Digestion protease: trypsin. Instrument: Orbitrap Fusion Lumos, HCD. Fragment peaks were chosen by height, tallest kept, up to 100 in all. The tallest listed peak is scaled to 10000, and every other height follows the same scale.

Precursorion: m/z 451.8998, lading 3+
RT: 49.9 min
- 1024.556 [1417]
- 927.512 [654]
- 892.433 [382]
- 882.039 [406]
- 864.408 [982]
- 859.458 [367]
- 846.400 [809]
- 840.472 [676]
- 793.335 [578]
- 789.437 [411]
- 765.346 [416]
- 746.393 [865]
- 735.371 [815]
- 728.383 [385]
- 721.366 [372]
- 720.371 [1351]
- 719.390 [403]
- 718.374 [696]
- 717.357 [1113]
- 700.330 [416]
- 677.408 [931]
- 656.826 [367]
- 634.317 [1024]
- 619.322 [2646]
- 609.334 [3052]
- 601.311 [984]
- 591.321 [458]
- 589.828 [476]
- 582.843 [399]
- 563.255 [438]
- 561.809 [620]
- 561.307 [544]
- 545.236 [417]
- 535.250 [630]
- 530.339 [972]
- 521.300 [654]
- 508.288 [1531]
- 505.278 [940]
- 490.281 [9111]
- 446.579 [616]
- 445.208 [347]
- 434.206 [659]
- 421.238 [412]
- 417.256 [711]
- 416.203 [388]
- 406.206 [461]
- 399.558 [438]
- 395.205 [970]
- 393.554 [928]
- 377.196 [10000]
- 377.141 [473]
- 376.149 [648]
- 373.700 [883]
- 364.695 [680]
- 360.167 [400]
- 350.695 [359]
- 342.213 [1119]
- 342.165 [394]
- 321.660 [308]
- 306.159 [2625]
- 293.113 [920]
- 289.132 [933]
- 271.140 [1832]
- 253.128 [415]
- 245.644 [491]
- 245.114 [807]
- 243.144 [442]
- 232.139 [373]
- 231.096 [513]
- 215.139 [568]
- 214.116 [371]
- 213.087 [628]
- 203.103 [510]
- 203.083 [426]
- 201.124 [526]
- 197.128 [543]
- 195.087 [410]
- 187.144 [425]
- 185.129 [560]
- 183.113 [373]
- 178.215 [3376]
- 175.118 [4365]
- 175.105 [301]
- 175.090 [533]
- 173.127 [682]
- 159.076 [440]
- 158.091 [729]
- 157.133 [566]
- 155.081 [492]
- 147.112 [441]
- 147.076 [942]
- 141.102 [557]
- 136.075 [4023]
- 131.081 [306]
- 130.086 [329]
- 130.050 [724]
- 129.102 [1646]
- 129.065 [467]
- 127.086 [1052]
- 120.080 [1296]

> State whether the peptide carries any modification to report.
Yes, namely a diglycine remnant of ubiquitin on K2.

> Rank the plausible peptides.
VK(gg)YETELAMR
Assignment confidence: high, 99%
Could also be: none found

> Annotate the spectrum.
imm. Y at 136.08; internal LA-CO at 157.13; y1-NH3 at 158.09; internal AM-CO at 175.09; y1 at 175.12; internal LA at 185.13; internal AM at 203.08; internal ET-CO at 203.10; internal ET-H2O at 213.09; internal ET at 231.10; y4^2+ at 245.64; y2-NH3 at 289.13; internal YE at 293.11; y2 at 306.16; b2 at 342.21; y3-NH3 at 360.17; y3 at 377.20; internal K(gg)Y at 406.21; y7-H2O^2+ at 416.20; internal ELAM at 445.21; y4 at 490.28; b3 at 505.28; internal K(gg)YE at 535.25; y5-H2O at 601.31; y5 at 619.32; b4 at 634.32; b5-H2O at 717.36; y6 at 720.37; b5 at 735.37; b6-H2O at 846.40; b6 at 864.41
Probable second peptide in the scan: TGHSLLHTLYGR, charge 3, m/z 452.25; its peaks: b2 at 159.08; y2 at 232.14; y3 at 395.21; y4 at 508.29; b6 at 609.33; b7 at 746.39